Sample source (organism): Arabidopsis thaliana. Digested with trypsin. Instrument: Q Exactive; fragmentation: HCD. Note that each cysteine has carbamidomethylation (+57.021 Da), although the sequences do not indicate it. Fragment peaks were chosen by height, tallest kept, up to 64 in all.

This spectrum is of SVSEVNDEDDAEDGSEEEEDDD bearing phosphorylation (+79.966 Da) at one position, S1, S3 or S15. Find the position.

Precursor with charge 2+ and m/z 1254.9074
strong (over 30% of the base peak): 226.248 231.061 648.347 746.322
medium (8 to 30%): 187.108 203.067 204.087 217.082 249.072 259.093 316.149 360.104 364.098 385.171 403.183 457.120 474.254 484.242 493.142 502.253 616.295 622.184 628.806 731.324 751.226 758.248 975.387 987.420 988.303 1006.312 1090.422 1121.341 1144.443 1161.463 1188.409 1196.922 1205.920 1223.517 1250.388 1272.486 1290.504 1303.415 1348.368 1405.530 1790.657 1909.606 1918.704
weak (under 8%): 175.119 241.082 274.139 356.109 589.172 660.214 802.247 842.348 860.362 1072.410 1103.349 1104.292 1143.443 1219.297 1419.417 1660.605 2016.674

S15 bears the modification, and the peptide is SVSEVNDEDDAEDGS(+79.97)EEEEDDD. Take b4 at 403.183, b12 at 1290.504 and y11 at 1348.368: this evidence fits S15 and not S3. The modification must be on S15, not on S1, to fit b4 at 403.183, b12 at 1290.504 and y11 at 1348.368.

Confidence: secure
Peak annotations: [(187.11, "b2"), (217.08, "SE internal"), (231.06, "y2-H2O"), (241.08, "EE-H2O internal"), (249.07, "y2"), (259.09, "EE internal"), (274.14, "b3"), (316.15, "VSE internal"), (360.10, "DED internal"), (364.10, "y3"), (385.17, "b4-H2O"), (403.18, "b4"), (474.25, "a5"), (484.24, "b5-H2O"), (493.14, "y4"), (502.25, "b5"), (616.30, "b6"), (622.18, "y5"), (731.32, "b7"), (751.23, "y6"), (842.35, "b8-H2O"), (860.36, "b8"), (975.39, "b9"), (1006.31, "y9-H3PO4"), (1072.41, "b10-H2O"), (1090.42, "b10"), (1104.29, "y9"), (1121.34, "y10-H3PO4"), (1143.44, "b11-H2O"), (1144.44, "b11-NH3"), (1161.46, "b11"), (1205.92, "precursor-H3PO4 2+"), (1250.39, "y11-H3PO4"), (1272.49, "b12-H2O"), (1290.50, "b12"), (1348.37, "y11"), (1405.53, "b13"), (1419.42, "y12"), (1660.61, "b16-H3PO4"), (1909.61, "y17-H3PO4"), (1918.70, "b18-H3PO4"), (2016.67, "b18")]